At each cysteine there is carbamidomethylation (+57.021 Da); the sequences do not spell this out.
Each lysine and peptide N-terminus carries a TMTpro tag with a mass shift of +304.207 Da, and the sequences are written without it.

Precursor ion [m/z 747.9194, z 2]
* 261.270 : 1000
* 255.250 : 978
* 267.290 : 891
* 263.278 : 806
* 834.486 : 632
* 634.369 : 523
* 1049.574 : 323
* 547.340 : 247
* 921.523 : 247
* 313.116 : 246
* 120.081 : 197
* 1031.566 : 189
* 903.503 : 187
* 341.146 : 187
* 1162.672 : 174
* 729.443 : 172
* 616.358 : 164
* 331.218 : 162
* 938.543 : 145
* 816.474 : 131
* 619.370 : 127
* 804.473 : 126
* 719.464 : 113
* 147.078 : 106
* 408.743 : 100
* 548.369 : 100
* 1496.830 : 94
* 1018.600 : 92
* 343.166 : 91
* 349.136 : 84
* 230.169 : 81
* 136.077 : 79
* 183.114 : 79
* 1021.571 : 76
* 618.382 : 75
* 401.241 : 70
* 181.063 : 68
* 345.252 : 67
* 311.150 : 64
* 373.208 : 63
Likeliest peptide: IESLSSQLSNL
Estimated confidence: 99%
Share of listed intensity explained: 32%
Bond coverage: 6 of 10
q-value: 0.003
Measured neutral mass: 1493.824 Da
Cleavage: one end was not made by the enzyme
Residues whose order the peaks leave open: I1-E2, L4-S5, S9-L11
Fragment assignments:
* 261.270 : 1000 = none
* 255.250 : 978 = none
* 267.290 : 891 = none
* 263.278 : 806 = none
* 834.486 : 632 = b5
* 634.369 : 523 = b3
* 1049.574 : 323 = b7
* 547.340 : 247 = b2
* 921.523 : 247 = b6
* 313.116 : 246 = none
* 120.081 : 197 = none
* 1031.566 : 189 = b7-H2O
* 903.503 : 187 = b6-H2O
* 341.146 : 187 = none
* 1162.672 : 174 = b8
* 729.443 : 172 = b4-H2O
* 616.358 : 164 = b3-H2O
* 331.218 : 162 = none
* 938.543 : 145 = none
* 816.474 : 131 = b5-H2O
* 619.370 : 127 = none
* 804.473 : 126 = none
* 719.464 : 113 = none
* 147.078 : 106 = none
* 408.743 : 100 = none
* 548.369 : 100 = none
* 1496.830 : 94 = none
* 1018.600 : 92 = none
* 343.166 : 91 = none
* 349.136 : 84 = none
* 230.169 : 81 = none
* 136.077 : 79 = none
* 183.114 : 79 = none
* 1021.571 : 76 = none
* 618.382 : 75 = none
* 401.241 : 70 = none
* 181.063 : 68 = none
* 345.252 : 67 = none
* 311.150 : 64 = none
* 373.208 : 63 = none

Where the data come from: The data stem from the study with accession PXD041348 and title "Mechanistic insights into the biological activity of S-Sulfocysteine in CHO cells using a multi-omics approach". The sample under study is from Cricetulus griseus. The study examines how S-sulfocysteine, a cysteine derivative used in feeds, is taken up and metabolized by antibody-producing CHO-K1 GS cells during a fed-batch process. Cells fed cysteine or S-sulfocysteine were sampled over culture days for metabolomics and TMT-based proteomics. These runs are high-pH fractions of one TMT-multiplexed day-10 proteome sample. Sample details: run type: fraction series; strain: CHO-K1 GS; material: cells; extract: tryptic peptides, high pH reversed-phase fraction; fraction: fraction 3. The protein sample was treated with trypsin for digestion. Measurements were performed with timsTOF Pro as the instrument.